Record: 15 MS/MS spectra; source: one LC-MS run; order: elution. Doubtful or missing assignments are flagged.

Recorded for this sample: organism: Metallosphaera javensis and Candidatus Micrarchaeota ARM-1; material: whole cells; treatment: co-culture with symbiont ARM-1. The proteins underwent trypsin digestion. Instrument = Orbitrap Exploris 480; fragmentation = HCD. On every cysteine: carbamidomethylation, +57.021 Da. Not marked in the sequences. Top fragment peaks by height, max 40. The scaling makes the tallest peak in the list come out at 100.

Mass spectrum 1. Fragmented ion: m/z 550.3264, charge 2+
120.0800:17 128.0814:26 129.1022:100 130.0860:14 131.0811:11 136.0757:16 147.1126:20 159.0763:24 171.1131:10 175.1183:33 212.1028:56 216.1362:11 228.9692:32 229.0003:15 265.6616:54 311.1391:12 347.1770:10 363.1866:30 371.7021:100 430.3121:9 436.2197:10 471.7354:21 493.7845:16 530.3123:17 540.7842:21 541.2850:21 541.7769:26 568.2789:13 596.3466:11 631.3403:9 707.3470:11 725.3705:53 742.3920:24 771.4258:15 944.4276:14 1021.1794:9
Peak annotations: nothing assigned
Best candidate: not identified

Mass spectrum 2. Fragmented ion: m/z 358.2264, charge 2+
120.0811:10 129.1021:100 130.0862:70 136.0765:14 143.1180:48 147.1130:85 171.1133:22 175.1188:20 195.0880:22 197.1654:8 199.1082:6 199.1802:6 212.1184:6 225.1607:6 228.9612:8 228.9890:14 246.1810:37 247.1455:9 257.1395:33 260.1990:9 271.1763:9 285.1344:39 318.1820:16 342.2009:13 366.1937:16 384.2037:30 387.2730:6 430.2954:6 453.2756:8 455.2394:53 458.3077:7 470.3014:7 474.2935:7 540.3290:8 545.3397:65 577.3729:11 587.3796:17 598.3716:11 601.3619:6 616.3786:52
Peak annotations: a2 (143.12), b2 (171.11), y1 (175.12), y2-NH3 (271.18), y3 (387.27), y4 (458.31), y5 (545.34), y6-H2O (598.37), y6 (616.38)
Best candidate: VASAVIR
Probability: 85%
Also possible: another sequence or form, probability 15%
Elemental formula: C31H58N10O9
Precursor error: -0.8 ppm
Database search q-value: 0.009
Stretches of unproven order: V5-I6

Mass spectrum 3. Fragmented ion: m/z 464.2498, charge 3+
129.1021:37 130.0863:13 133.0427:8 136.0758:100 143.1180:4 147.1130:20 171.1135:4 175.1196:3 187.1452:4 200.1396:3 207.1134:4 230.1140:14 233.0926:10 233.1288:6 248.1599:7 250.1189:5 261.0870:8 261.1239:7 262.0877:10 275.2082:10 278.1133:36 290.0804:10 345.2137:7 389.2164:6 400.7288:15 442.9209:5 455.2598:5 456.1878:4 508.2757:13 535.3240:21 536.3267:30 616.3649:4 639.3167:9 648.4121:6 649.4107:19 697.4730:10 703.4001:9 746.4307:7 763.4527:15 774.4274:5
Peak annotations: nothing assigned
Best candidate: no peptide assigned

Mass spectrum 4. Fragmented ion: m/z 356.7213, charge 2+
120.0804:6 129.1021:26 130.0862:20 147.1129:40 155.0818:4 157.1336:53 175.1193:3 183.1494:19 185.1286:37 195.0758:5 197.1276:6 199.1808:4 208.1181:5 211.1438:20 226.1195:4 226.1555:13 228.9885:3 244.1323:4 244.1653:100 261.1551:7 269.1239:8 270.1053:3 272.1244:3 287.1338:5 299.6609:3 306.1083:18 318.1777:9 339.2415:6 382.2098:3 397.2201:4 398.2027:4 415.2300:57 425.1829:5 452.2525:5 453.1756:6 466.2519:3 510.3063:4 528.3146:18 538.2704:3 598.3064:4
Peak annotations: y1-H2O (129.10), y1-NH3 (130.09), y1 (147.11), PG internal (155.08), a2 (157.13), LP-CO internal (183.15), b2 (185.13), y4 2+ (208.12), LP internal (211.14), y2-NH3 (244.13), y2 (261.16), PGN internal (269.12), y3 (318.18), LPGN internal (382.21), y4-H2O (397.22), y4-NH3 (398.20), y4 (415.23), y5 (528.31)
Best candidate: ALLPGNK
Probability: 90%
Also possible: none
Elemental formula: C32H57N9O9
Precursor error: +0.2 ppm
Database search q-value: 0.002
Stretches of unproven order: A1-L2

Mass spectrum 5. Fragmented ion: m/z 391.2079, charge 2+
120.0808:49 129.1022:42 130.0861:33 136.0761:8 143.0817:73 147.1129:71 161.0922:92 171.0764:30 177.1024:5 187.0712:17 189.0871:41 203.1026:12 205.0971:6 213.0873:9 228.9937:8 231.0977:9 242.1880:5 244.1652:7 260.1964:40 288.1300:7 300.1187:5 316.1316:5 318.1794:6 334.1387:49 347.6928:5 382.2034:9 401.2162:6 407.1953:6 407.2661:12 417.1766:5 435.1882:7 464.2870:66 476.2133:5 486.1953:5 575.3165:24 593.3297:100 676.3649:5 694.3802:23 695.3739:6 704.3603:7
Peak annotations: imm(F) (120.08), y1-H2O (129.10), y1-NH3 (130.09), y1 (147.11), a2 (161.09), b2-H2O (171.08), GF-CO internal (177.10), EG internal (187.07), b2 (189.09), TE-CO internal (203.10), GF internal (205.10), TE-H2O internal (213.09), TE internal (231.10), y2-H2O (242.19), y2 (260.20), b3-H2O (300.12), EGF-H2O internal (316.13), GFI internal (318.18), EGF internal (334.14), y6 2+ (347.69), p-H2O 2+ (382.20), y3 (407.27), TEGF internal (435.19), y4 (464.29), y5-H2O (575.32), y5 (593.33), y6-H2O (676.36), y6 (694.38)
Best candidate: STEGFIK
Probability: 98%
Also possible: none
Elemental formula: C35H56N8O12
Precursor error: -0.7 ppm
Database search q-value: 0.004
Stretches of unproven order: none

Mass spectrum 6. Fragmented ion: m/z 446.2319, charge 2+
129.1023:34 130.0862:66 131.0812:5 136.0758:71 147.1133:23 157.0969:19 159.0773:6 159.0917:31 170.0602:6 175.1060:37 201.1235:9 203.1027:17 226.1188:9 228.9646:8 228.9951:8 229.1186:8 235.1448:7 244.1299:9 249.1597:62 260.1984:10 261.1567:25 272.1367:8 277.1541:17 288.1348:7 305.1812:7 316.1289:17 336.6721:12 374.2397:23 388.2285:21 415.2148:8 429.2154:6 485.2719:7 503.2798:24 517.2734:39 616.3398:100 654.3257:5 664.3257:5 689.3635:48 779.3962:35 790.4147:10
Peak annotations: y1-H2O (129.10), y1-NH3 (130.09), y1 (147.11), imm(W) (159.09), a2 (175.11), b2 (203.10), y2-NH3 (244.13), y2 (261.16), y5-NH3 2+ (336.67), y3 (374.24), WEL internal (429.22), y4-H2O (485.27), y4 (503.28), y5 (689.36), y6 (790.41)
Best candidate: TTWELNK
Probability: 98%
Also possible: none
Elemental formula: C40H62N10O13
Precursor error: -0.6 ppm
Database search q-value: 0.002
Stretches of unproven order: none

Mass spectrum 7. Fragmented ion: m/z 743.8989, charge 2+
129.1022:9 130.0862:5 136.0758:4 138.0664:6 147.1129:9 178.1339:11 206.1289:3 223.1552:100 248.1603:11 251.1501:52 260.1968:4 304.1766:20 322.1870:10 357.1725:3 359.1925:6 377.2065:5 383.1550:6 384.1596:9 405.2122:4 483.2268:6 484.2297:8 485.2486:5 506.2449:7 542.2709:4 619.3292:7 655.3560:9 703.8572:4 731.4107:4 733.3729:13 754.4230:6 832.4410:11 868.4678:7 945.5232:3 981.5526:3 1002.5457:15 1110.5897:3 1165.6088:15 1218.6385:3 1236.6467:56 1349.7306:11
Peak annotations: y1-H2O (129.10), y1-NH3 (130.09), y1 (147.11), y2 (248.16), y3-H2O (359.19), y3 (377.21), b4 (485.25), y7 (733.37), b6 (754.42), y9 (1002.55), b10 (1110.59)
Best candidate: QNKNIRDAVAETK
Probability: 55%
Also possible: another sequence or form, probability 45%

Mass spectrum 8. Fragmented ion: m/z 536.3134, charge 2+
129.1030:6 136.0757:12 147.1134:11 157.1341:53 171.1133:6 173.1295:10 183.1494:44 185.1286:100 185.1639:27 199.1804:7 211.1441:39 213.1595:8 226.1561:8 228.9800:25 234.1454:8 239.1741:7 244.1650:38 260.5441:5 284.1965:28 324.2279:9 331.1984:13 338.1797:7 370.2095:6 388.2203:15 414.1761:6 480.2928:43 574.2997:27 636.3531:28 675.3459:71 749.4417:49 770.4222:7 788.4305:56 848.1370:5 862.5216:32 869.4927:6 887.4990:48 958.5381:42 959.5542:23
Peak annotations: y1-H2O (129.10), y1 (147.11), b2 (171.11), y2-H2O (226.16), y2 (244.17), b3 (284.20), y3 (331.20), y6 2+ (338.18), y4-H2O (370.21), y4 (388.22), y5 (574.30), y6 (675.35), y7-H2O (770.42), y7 (788.43)
Best candidate: VAIITWGSPK
Probability: 99%
Also possible: none
Elemental formula: C51H82N12O13
Precursor error: -0.2 ppm
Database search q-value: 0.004
Stretches of unproven order: V1-A2

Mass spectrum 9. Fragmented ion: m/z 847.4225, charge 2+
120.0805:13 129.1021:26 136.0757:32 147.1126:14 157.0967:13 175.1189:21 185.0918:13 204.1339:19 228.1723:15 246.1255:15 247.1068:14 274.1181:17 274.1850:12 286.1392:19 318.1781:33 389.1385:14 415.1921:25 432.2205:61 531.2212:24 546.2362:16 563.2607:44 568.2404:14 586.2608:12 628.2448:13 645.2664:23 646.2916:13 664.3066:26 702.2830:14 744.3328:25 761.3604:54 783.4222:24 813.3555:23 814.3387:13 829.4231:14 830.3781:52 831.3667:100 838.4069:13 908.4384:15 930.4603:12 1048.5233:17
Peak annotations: nothing assigned
Best candidate: no confident match

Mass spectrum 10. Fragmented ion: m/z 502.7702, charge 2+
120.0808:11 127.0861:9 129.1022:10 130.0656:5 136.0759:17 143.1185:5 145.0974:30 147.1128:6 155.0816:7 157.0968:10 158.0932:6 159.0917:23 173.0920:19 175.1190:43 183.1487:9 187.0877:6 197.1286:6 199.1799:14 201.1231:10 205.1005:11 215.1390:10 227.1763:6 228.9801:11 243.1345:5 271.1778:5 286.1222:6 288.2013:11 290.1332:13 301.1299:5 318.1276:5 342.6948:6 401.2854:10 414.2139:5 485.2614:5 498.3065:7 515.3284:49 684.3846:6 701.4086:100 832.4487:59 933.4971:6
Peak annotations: a2 (145.10), b2-H2O (155.08), y1-NH3 (158.09), imm(W) (159.09), b2 (173.09), y1 (175.12), LI-CO internal (199.18), LI internal (227.18), y2-NH3 (271.18), b3-H2O (286.12), y2 (288.20), MW-CO internal (290.13), WN internal (301.13), MW internal (318.13), y5-NH3 2+ (342.69), y3 (401.29), WNL internal (414.21), y4-NH3 (498.31), y4 (515.33), y5-NH3 (684.38), y5 (701.41), y6 (832.45), y7 (933.50)
Best candidate: ATMWNLIR
Probability: 99%
Also possible: none
Elemental formula: C45H73N13O11S
Precursor error: -1.5 ppm
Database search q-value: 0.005
Stretches of unproven order: none

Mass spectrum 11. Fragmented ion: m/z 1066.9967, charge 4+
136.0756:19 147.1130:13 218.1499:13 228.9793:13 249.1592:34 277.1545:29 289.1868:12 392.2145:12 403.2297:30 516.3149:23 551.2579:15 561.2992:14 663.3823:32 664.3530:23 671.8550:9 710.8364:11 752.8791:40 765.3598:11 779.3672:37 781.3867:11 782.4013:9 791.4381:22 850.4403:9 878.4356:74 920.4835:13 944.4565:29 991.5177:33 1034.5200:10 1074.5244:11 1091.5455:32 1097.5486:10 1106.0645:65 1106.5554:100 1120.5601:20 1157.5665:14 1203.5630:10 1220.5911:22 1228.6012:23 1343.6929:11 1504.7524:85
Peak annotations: nothing assigned
Best candidate: unknown

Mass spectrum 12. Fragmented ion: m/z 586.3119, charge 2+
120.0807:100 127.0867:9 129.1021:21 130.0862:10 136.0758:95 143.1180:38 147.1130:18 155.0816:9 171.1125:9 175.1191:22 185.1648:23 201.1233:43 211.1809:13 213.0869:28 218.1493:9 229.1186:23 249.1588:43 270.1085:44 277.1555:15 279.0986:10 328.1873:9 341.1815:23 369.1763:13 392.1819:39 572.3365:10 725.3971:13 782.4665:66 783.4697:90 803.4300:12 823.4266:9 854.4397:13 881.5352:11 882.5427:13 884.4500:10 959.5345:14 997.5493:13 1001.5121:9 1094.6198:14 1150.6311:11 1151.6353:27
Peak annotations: imm(F) (120.08), y1-H2O (129.10), y1-NH3 (130.09), a2 (143.12), y1 (147.11), b2 (171.11), y2-NH3 (201.12), y2 (218.15), y6 (725.40), y7 (854.44), y8 (1001.51)
Best candidate: GLFENFFVAK
Probability: 90%
Also possible: none
Elemental formula: C58H82N12O14
Precursor error: +1.6 ppm
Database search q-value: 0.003
Stretches of unproven order: G1-L2, N5-V8

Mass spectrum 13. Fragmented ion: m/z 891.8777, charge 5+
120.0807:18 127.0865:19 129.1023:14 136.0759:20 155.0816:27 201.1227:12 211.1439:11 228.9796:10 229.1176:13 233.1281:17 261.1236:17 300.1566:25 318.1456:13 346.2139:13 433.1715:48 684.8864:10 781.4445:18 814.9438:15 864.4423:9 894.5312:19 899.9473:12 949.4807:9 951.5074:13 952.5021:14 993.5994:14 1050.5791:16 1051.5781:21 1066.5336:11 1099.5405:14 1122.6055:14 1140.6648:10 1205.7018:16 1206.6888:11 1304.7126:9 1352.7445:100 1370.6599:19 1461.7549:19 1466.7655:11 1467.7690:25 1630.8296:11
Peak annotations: nothing assigned
Best candidate: not identified

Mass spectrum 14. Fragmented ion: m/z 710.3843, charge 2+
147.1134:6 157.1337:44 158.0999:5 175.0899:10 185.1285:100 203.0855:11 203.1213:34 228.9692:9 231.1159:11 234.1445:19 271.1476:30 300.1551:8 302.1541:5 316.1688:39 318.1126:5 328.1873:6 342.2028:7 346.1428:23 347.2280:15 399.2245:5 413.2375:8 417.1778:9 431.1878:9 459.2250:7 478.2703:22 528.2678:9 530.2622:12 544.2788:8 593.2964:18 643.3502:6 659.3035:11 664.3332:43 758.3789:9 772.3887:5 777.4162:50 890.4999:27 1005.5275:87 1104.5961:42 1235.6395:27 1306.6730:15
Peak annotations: nothing assigned
Best candidate: no confident match

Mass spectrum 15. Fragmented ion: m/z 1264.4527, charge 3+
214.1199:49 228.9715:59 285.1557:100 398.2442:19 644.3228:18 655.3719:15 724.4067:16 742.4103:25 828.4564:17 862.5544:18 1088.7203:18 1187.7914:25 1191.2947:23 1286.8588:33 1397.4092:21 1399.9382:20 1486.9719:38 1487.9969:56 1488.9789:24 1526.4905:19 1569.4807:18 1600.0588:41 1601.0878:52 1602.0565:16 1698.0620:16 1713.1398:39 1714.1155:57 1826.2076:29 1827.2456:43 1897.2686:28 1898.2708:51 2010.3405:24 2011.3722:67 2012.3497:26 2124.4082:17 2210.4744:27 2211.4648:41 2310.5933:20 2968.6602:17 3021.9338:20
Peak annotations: b2 (214.12), b3 (285.16), b4 (398.24), b7 (655.37), b8-H2O (724.41), b8 (742.41), y7 (862.55), y9 (1088.72), y10 (1187.79), y11 (1286.86), y12 (1399.94), y13 (1486.97), y14 (1600.06), y15 (1713.14), y16 (1826.21), y17 (1897.27), y17 13C (1898.27), y18 (2010.34), y20 (2210.47), y20 13C (2211.46)
Best candidate: VNALSGLSGTVDIALAVSIIAIIISIVVLILVFRKIS
Probability: 90%
Also possible: none
Elemental formula: C178H312N42O47
Precursor error: +1.3 ppm
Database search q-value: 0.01
Stretches of unproven order: V1-N2, S5-L7, G9-V17, S18-I19, L31-S37